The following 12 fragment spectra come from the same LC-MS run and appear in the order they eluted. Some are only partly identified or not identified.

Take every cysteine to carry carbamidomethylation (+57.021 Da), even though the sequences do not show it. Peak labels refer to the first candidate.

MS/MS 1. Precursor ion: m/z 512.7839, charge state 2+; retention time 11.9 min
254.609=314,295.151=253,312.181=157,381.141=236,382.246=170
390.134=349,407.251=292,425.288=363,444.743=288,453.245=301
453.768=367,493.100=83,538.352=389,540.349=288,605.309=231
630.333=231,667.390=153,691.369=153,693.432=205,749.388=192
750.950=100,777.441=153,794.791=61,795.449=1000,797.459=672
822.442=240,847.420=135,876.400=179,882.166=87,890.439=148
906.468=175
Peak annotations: y2 +HR (312.181) | y4 +IL (538.352) | y5 +E (667.390) | y6 +Q (795.449) | y2-NH3 (295.151) | y3-H2O (407.251) | y6-H2O (777.441) | y7-NH3 (906.468) | y7-H2O++ (453.245)
Proposed peptide: TQQEILHR (confidence 0.99)

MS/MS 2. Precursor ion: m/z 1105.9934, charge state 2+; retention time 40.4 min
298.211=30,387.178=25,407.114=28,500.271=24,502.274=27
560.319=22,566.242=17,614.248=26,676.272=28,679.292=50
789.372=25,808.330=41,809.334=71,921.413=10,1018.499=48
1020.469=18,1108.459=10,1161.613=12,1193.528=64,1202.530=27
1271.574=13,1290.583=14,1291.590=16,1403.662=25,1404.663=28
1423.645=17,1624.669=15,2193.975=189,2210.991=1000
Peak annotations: y6 (679.292) | y7 +E (808.330) | y8 +I (921.413) | y11 +SNA (1193.528) | b5 (500.271) | b13 (1290.583) | b14 +I (1403.662) | p (2210.991) | b13 13C (1291.590) | b14 13C (1404.663)
Proposed peptide: SGIEISDSTQSNAIENSDSEK (confidence 0.90)

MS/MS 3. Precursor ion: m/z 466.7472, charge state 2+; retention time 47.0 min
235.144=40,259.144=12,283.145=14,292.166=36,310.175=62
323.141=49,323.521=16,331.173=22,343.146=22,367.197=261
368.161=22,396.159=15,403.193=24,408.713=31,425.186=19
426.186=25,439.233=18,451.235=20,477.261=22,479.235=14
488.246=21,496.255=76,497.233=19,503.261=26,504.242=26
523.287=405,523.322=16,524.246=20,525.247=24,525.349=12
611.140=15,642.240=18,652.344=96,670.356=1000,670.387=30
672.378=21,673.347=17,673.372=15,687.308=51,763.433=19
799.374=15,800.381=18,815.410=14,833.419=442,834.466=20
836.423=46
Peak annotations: y2 +YK (310.175) | y3 +G (367.197) | y5 +GV (523.287) | y6 +F (670.356) | y7 +Y (833.419) | y2-H2O (292.166) | a2 (235.144) | internal-YFG (368.161)
Proposed peptide: VYFGVGYK (confidence 0.99)

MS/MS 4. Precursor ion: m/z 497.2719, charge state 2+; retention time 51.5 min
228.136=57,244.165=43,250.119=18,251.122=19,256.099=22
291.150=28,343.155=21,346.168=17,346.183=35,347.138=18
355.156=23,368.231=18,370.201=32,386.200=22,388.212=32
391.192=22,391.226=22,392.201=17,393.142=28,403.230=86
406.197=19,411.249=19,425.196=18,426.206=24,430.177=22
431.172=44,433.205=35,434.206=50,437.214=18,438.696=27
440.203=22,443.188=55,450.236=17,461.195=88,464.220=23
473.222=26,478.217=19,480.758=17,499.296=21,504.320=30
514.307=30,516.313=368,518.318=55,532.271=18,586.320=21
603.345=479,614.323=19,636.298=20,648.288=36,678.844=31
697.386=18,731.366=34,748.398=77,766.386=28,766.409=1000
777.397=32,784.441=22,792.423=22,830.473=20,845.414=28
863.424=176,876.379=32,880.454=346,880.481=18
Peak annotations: y3 +LDR (403.230) | y4 +L (516.313) | y5 +S (603.345) | y6 +Y (766.409) | y7 +N (880.454) | b2 +LN (228.136) | y3-NH3 (386.200) | y5-NH3 (586.320) | y6-H2O (748.398) | y7-NH3 (863.424)
Proposed peptide: LNYSLLDR (confidence 0.99)

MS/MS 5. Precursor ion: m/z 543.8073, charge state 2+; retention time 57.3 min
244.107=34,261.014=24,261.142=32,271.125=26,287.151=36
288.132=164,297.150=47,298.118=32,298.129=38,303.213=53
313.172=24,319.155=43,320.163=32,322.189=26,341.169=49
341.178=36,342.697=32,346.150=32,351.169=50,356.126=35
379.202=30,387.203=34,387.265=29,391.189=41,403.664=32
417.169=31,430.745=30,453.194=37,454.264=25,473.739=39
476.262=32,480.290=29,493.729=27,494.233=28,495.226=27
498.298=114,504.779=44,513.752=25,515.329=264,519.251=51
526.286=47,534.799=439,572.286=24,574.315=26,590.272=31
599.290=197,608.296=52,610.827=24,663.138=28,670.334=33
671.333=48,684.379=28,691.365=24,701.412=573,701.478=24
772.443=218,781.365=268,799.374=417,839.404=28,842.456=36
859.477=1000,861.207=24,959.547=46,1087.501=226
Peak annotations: y3 +LVR (387.265) | y4 +Q (515.329) | y5 +W (701.412) | y6 +A (772.443) | y7 +S (859.477) | b5 (572.286) | y4-NH3 (498.298) | y5-NH3 (684.379) | y5-NH3++ (342.697) | y7-NH3 (842.456) | b3-H2O (297.150) | p-H2O++ (534.799)
Proposed peptide: QVSAWQLVR (confidence 0.99)

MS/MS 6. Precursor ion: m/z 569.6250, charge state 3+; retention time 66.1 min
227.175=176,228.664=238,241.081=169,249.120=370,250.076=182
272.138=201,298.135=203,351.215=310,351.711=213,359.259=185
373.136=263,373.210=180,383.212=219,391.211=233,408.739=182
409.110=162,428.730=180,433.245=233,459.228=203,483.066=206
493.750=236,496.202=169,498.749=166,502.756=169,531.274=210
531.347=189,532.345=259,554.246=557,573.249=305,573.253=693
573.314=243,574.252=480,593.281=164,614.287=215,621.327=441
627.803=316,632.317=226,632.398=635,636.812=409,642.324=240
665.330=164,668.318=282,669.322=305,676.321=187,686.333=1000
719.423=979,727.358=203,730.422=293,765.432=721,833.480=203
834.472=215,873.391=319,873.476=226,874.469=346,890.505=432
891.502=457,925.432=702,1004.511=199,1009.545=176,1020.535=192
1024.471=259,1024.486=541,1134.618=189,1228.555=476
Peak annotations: y3 +VIK (359.259) | y5 +TA (531.347) | y6 +T (632.398) | y7 +S (719.423) | y8 +N (833.480) | y9 +G (890.505) | y11 +LM (1134.618) | b5 (573.253) | b6 +L (686.333) | y7-H2O++ (351.215) | y7-NH3++ (351.711) | y9-NH3 (873.476) | y10-NH3 (1004.511) | y10-NH3++ (502.756) | b6-H2O (668.318) | b6-NH3 (669.322) | internal-EQD (373.136) | internal-TTAV (373.210) | b5 13C (574.252) | y9 13C (891.502)
Proposed peptide: SLEQDLMGNSTTAVIK (confidence 0.99)

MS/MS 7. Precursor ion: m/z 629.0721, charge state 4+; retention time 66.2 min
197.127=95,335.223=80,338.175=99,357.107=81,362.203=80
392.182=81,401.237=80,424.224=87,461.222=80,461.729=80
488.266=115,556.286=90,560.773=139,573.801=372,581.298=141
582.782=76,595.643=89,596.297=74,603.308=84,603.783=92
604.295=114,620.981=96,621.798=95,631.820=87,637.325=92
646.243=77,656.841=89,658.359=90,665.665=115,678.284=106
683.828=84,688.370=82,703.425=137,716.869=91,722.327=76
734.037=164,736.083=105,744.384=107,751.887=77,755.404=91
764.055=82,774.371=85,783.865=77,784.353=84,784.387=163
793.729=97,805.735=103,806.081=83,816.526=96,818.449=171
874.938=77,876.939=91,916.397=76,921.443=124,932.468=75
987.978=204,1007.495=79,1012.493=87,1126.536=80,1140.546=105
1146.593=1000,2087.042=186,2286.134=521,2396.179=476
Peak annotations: y5 (637.325) | y6 +F (784.387) | y7 +H (921.443) | y7++ (461.222) | y9 +PK (1146.593) | y9++ (573.801) | y15++ (874.938) | y20 (2286.134) | y21-H2O (2396.179) | b18-NH3++ (987.978) | internal-SILS (401.237)
Proposed peptide: VQSILSHLATSDDPKHFDFVEK (confidence 0.90)

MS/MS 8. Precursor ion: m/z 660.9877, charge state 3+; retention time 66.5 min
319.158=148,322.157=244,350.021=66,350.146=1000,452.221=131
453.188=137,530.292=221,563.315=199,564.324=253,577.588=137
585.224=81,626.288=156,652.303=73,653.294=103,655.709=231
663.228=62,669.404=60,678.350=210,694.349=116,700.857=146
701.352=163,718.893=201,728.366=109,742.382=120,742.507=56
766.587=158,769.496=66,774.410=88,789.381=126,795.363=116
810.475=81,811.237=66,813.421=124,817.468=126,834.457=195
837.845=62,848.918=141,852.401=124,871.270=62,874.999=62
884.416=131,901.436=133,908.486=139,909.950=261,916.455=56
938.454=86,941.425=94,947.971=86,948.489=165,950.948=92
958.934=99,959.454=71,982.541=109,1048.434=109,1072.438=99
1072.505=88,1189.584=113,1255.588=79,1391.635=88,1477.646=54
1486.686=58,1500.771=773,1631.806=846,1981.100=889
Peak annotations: y5 (563.315) | y6 +D (678.350) | y13 (1500.771) | y14 +M (1631.806) | b2 +YW (350.146) | b10++ (652.303) | y13-NH3++ (742.382) | a2 (322.157) | a3 (453.188)
Proposed peptide: YWMTYTDLTKDPGYVK (confidence 0.90)

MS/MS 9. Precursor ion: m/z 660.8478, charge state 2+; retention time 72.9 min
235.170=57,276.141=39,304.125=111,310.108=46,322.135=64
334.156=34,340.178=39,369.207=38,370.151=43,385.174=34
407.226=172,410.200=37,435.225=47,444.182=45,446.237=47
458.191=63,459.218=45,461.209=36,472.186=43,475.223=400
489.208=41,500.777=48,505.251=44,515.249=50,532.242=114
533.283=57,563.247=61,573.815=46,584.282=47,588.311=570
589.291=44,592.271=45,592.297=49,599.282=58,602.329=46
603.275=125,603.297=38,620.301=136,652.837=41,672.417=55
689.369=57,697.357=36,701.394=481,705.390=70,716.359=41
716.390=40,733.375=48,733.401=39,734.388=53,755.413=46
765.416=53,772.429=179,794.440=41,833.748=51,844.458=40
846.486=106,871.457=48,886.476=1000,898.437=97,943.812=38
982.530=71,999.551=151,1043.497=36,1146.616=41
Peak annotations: y4 (475.223) | y5 +I (588.311) | y6 +L (701.394) | y7 +A (772.429) | y8 +N (886.476) | y9 +I (999.551) | y10 +F (1146.616) | y10++ (573.815) | b3 +SSF (322.135) | b4 +I (435.225) | b6 +NA (620.301) | b7 +L (733.401) | b8 +I (846.486) | y4-NH3 (458.191) | y7-NH3 (755.413) | y9-NH3 (982.530) | b3-H2O (304.125) | b5-NH3 (532.242) | b6-NH3 (603.275) | b7-NH3 (716.359) | a4 (407.226) | a7 (705.390) | internal-FINA (446.237)
Proposed peptide: SSFINALIGQDR (confidence 0.99)

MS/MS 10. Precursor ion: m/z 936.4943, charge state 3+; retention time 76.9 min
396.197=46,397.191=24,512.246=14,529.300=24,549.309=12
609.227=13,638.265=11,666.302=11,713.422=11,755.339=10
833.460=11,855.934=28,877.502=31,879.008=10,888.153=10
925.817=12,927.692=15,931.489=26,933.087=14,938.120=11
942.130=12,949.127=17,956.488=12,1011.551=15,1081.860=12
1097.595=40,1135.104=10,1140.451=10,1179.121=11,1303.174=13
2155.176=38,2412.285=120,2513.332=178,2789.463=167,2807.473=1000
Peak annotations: y5 (529.300) | y10 (1097.595) | y10++ (549.309) | y23 (2412.285) | y24 +T (2513.332) | b3 +FFT (396.197) | b7 (755.339) | b16++ (855.934) | p (2807.473)
Proposed peptide: FFTGSNTNSVISEVKVPVLCVPVDAK (confidence 0.60) or something else (confidence 0.40)

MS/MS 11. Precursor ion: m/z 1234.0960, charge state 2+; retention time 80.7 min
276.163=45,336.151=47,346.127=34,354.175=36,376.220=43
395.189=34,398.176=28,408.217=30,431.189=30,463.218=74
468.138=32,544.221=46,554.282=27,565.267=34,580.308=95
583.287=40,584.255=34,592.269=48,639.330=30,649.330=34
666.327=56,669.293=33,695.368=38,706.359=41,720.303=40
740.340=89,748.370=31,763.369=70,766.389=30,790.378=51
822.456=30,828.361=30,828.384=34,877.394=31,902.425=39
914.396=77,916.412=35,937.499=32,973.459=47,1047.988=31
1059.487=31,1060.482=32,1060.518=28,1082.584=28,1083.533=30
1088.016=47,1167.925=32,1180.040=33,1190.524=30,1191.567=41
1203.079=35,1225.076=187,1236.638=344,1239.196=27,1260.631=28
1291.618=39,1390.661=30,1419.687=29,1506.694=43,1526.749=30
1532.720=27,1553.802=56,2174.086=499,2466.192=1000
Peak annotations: y2 +TR (276.163) | y4 +FM (554.282) | y5 +D (669.293) | y6 +A (740.340) | y8 +SS (914.396) | y10 +YI (1190.524) | y13 +NEV (1532.720) | b3 +VYI (376.220) | b5 +FG (580.308) | b14 (1553.802) | b7-NH3 (748.370) | b12-NH3 (1260.631) | p-H2O++ (1225.076)
Proposed peptide: VYIFGNAGLNEVYISSADFMTR (confidence 0.90)

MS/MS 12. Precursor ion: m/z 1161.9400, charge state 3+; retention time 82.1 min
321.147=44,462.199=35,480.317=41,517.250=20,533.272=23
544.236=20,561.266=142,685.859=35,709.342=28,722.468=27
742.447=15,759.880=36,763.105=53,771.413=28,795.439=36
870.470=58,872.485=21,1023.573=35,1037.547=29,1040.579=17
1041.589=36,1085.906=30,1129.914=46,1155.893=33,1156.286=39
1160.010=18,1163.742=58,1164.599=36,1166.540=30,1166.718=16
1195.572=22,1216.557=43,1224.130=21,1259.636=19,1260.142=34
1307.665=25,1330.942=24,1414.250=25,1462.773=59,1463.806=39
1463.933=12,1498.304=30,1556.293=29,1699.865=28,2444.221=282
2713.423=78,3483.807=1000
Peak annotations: y21 (2444.221) | y23++ +VA (1307.665) | y24 +V (2713.423) | y29+++ (1085.906) | b5 (561.266) | b7 +PL (771.413) | b8 +V (870.470) | b10 +VA (1040.579) | b5-NH3 (544.236) | a5 (533.272) | p (3483.807) | internal-EFNA (462.199) | internal-PLVVA (480.317)
Proposed peptide: VEFNAPLVVAPPTYNIVDELKAEGDWEVLQK (confidence 0.60) or something else (confidence 0.40)

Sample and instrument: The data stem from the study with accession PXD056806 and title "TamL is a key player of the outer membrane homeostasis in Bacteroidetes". The specimen is from Flavobacterium johnsoniae. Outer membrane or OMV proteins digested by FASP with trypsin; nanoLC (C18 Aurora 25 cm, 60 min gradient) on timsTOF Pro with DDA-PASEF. Sample conditions: medium: CYE medium. Digestion enzyme: trypsin. Measured on timsTOF Pro.